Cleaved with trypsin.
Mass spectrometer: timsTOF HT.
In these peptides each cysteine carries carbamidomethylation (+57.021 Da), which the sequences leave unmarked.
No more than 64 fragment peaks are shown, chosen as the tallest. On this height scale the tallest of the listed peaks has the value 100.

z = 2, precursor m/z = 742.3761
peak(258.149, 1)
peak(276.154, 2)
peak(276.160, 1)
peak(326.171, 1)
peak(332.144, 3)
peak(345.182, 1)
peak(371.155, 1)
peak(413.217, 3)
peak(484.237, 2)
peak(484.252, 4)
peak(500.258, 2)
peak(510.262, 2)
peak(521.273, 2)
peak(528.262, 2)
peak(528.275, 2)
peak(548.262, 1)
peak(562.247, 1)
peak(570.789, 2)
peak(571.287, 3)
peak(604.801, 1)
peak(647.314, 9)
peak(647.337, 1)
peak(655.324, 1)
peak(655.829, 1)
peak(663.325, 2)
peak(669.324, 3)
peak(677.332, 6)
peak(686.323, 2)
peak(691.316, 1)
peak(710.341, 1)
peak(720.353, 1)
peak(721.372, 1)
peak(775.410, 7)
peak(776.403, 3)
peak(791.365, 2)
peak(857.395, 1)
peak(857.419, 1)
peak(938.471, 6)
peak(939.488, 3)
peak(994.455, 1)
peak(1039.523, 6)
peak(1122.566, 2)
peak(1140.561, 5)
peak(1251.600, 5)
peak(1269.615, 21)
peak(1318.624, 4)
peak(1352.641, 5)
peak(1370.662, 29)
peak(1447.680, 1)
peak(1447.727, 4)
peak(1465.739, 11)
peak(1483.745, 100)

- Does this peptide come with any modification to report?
  Modifications to report: none.

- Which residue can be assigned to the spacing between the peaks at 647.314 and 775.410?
  gap=128.096; residue=lysine (K); residue mass=128.095

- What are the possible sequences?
  ITETTYKYAHEK (confident, 99%)

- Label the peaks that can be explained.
  276.15 = y2, 413.22 = y3, 484.25 = y4, 647.31 = y5, 775.41 = y6, 938.47 = y7, 1039.52 = y8, 1140.56 = y9, 570.79 = y9^2, 1269.62 = y10, 1370.66 = y11, 604.80 = b10^2, 669.32 = b11^2, 1122.57 = y9-18, 1251.60 = y10-18, 1352.64 = y11-18, 326.17 = b3-18, 528.26 = b5-18, 1483.75 = precursor, 332.14 = int TET, 571.29 = y9^2 13C

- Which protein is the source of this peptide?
  RHS repeat protein (D1631_08405, A0A3M7TEC9), residues 801 to 812; the same sequence is also encoded elsewhere (other genes: 2).